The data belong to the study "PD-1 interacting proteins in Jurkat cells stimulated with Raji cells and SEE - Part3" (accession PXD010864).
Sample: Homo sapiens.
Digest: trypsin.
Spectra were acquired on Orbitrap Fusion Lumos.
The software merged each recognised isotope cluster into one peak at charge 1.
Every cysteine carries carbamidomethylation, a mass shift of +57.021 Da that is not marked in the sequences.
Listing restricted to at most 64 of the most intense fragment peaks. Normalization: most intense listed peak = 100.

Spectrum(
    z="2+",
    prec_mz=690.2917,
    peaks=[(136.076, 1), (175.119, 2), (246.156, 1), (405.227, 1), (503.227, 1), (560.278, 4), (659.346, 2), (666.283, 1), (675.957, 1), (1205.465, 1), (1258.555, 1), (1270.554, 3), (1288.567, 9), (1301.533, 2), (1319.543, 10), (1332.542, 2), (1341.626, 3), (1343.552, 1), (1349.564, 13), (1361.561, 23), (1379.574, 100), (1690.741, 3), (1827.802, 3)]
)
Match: not identified
Precursor neutral mass: 1378.569 Da